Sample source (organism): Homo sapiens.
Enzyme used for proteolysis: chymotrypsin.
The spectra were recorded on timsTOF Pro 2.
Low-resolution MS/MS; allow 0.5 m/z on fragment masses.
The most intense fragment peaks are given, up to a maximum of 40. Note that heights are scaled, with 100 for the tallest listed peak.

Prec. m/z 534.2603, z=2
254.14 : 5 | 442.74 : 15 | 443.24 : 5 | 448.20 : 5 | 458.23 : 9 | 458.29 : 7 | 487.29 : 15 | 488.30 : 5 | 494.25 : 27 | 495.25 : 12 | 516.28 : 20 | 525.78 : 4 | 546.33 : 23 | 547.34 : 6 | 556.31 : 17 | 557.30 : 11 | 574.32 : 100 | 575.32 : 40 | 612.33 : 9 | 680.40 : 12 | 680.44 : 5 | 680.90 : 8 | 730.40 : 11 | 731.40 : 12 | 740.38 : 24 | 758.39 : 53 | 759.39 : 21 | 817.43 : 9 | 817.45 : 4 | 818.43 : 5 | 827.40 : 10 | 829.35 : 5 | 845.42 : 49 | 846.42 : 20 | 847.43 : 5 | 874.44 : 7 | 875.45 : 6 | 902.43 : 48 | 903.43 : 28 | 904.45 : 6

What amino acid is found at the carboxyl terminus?
Phenylalanine (F)

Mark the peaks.
b5: 487.29
b5 isotope: 488.30
y5: 494.25
a6: 546.33
b6-H2O: 556.31
b6: 574.32
b6 isotope: 575.32
a8: 730.40
b8-H2O: 740.38
b8: 758.39
b8 isotope: 759.39
a9: 817.43
b9-H2O: 827.40
b9: 845.42
b9 isotope: 846.42
a10: 874.44
b10: 902.43
b10 isotope: 903.43

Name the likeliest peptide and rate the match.
SRVSGSPSSGF
Chance of being right: 99%